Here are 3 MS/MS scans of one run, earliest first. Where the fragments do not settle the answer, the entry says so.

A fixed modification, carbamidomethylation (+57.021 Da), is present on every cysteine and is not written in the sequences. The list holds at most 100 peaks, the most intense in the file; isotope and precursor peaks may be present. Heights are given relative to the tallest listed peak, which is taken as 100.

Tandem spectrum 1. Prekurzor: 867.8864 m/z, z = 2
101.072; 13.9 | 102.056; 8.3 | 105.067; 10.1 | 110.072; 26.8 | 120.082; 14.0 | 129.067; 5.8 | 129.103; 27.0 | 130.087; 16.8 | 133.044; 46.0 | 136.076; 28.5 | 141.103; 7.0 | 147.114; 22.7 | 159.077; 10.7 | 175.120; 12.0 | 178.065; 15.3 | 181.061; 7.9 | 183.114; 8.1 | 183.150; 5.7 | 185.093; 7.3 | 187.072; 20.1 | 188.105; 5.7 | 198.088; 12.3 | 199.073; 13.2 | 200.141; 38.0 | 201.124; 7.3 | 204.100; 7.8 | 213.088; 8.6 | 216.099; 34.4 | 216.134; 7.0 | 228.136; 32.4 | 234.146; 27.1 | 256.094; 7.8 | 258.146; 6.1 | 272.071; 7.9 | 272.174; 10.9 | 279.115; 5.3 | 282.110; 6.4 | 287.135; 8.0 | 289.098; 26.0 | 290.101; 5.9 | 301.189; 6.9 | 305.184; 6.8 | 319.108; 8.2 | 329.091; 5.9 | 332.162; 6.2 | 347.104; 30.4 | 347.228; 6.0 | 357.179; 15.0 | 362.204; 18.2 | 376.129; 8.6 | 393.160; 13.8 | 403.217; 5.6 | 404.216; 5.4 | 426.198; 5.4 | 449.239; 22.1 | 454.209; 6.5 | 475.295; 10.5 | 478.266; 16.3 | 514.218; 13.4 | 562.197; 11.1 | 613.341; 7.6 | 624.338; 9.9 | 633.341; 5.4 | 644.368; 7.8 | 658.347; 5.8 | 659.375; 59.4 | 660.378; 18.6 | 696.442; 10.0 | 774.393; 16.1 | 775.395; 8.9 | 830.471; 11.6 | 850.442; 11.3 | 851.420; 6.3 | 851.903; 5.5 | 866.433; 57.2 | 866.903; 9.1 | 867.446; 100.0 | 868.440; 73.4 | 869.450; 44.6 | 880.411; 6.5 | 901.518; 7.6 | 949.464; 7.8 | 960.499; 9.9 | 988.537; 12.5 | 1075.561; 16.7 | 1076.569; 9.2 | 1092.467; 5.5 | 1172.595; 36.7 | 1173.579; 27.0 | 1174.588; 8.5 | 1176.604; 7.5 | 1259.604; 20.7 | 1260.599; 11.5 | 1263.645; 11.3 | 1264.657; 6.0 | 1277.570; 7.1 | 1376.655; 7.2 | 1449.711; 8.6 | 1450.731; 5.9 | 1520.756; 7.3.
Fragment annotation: immonium Q 101.072, y1-H2O+ 129.103, y1-NH3+ 130.087, immonium C(cam) 133.044, y1+ 147.114, a2+ 159.077, b2+ 187.072, y2-NH3+ 258.146, a3+ 319.108, b3-H2O+ 329.091, b3+ 347.104, y3+ 362.204, int(CQS) 376.129, y4+ 449.239, int(PDSVD) 514.218, b5+ 562.197, y6+ 659.375, y6+ isotope 660.378, y7+ 774.393, y7+ isotope 775.395, y9+ 960.499, y11+ 1172.595, y12+ 1259.604, y12+ isotope 1260.599
Match: DACQSPDSVDPISSQK with an M+1 precursor (confidence 85%)

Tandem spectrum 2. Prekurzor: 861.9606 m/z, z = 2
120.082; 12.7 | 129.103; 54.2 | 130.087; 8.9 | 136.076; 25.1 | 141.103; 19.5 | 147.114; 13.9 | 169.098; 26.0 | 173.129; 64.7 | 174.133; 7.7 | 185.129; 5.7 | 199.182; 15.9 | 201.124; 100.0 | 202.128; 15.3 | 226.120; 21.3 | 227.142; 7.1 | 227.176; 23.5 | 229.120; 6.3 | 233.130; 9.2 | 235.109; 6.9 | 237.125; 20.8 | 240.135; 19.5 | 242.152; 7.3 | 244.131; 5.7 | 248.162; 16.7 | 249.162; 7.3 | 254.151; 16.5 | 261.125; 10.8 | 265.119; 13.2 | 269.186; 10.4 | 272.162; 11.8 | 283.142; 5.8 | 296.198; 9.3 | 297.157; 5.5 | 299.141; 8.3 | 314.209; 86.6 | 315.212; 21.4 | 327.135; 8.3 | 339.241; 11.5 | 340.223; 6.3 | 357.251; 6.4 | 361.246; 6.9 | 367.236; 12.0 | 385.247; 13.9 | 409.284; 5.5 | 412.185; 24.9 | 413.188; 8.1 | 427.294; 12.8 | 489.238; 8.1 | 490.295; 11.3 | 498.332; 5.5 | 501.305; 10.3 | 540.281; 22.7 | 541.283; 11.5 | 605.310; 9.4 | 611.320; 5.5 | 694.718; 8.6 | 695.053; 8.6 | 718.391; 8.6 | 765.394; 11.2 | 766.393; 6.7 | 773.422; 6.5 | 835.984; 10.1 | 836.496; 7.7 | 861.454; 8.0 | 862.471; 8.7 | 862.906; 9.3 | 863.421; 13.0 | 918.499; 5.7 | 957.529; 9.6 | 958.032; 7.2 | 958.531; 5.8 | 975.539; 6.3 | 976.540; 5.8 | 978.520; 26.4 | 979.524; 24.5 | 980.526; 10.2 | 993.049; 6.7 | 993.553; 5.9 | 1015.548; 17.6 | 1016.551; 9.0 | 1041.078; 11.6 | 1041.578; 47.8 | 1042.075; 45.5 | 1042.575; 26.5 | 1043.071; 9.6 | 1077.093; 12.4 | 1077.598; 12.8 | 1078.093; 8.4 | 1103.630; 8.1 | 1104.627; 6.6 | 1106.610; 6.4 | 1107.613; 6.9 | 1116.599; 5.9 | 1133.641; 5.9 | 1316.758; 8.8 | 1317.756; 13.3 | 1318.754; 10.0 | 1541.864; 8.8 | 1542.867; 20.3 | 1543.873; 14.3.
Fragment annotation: y1-H2O+ 129.103, y1-NH3+ 130.087, immonium Y 136.076, y1+ 147.114, a2+ 237.125, y2+ 248.162, b2+ 265.119, precursor++ 861.454, y9+ 1015.548, y9+ isotope 1016.551, y10+ 1116.599
Match: TYLDLTPSIIENNTK with an M+1 precursor (confidence 80%)

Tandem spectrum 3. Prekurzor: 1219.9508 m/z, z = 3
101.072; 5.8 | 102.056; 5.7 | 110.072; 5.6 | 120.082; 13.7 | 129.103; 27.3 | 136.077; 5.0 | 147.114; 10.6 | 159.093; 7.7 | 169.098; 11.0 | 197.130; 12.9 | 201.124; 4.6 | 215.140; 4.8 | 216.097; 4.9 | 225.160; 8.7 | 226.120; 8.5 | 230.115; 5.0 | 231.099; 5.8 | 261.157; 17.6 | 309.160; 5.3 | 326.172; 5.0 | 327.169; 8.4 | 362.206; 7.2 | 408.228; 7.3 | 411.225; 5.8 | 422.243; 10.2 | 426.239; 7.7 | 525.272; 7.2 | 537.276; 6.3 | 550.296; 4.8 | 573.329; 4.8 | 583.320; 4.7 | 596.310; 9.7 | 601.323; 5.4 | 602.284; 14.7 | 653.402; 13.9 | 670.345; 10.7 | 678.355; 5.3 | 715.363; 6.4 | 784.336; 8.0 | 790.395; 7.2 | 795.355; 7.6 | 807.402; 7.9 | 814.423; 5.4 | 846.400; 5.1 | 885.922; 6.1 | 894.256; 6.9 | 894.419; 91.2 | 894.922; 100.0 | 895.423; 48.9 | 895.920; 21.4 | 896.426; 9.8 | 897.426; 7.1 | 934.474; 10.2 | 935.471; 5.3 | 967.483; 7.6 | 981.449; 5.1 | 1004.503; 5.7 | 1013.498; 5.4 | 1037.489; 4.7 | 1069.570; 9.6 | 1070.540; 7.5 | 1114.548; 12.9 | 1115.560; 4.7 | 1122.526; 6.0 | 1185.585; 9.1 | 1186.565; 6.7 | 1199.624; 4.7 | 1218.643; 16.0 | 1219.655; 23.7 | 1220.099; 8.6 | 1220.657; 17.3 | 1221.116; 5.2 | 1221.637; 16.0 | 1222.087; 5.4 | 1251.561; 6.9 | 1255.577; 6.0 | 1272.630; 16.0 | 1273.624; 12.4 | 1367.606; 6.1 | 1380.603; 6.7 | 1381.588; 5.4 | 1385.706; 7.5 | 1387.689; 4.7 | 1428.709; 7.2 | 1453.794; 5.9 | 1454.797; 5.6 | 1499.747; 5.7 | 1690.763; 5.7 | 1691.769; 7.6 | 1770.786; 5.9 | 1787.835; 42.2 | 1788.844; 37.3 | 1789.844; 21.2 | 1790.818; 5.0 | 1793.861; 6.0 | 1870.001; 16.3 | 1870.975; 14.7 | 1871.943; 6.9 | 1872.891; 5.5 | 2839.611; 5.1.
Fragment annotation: immonium Q 101.072, immonium E 102.056, immonium F 120.082, y1-H2O+ 129.103, y1+ 147.114, immonium W 159.093, b2-H2O+ 197.130, b2+ 215.140, int(TGA) 230.115, y2+ 261.157, b3-H2O+ 326.172, y3+ 408.228, int(PPLN) 422.243, int(PVTGA) 426.239, y4+ 537.276, a6+ 573.329, b6-H2O+ 583.320, b6+ 601.323, b7-H2O+ 670.345, y6+ 795.355, y14++ 894.419, y14++ isotope 894.922, y14++ 2nd isotope 895.423, y14++ 3rd isotope 895.920, y7+ 981.449, y24++ 1428.709, y13+ 1690.763, y13+ isotope 1691.769, y14-NH3+ 1770.786, y14+ 1787.835, y14+ isotope 1788.844, y14+ 2nd isotope 1789.844, b18+ 1870.001
Match: LTESGLSITEWKPVTGAVPPLNQQEWEEEFNK with an M+1 precursor (confidence 90%)

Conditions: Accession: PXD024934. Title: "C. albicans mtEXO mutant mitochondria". The sample material stems from Candida albicans. Conditions of this sample: material: isolated mitochondria; extract: FASP trypsin digest. Proteins were digested with trypsin. Tandem mass spectra were obtained on LTQ Orbitrap Elite by means of HCD fragmentation.